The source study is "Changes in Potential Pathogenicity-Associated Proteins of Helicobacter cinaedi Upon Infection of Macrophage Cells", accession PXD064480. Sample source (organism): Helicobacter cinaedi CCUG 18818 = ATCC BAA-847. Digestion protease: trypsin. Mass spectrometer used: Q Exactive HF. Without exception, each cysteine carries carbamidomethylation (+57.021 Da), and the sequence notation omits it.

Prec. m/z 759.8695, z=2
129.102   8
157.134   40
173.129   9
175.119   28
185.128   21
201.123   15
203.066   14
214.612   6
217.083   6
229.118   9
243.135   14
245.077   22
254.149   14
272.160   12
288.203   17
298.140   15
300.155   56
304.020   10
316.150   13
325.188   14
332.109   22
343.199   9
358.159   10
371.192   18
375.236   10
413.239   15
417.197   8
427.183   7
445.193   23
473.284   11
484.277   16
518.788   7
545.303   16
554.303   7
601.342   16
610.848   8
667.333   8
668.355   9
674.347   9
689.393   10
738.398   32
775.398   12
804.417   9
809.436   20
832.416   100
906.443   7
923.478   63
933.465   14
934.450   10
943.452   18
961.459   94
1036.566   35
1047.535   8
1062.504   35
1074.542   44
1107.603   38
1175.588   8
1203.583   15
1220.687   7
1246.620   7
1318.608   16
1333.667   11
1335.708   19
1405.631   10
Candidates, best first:
* LSDELEGTEQEIR (prob. 99%)
Formula: C62H103N17O27; Monoisotopic mass: 1517.7209 Da; Error: +2.3 ppm; Share of listed intensity explained: 43%; Order taken from the database: Q10-E11
What each peak is: 175.119 (y1) | 288.203 (y2) | 545.303 (y4) | 674.347 (y5) | 775.398 (y6) | 832.416 (y7) | 961.459 (y8) | 1074.542 (y9) | 1203.583 (y10) | 1318.608 (y11) | 1405.631 (y12) | 201.123 (b2) | 316.150 (b3) | 445.193 (b4) | 943.452 (y8-H2O) | 298.140 (b3-H2O) | 427.183 (b4-H2O) | 173.129 (a2) | 417.197 (a4) | 332.109 (internal SDE) | 358.159 (internal DEL) | 371.192 (internal QEI)
Probable co-eluting peptide: AIDLAINAHQGQLR [z=2] - 185.128 (b2) | 300.155 (b3) | 413.239 (b4) | 473.284 (y4) | 484.277 (b5) | 601.342 (y5) | 738.398 (y6) | 809.436 (y7) | 923.478 (y8) | 1036.566 (y9) | 1107.603 (y10) | 1220.687 (y11) | 1335.708 (y12)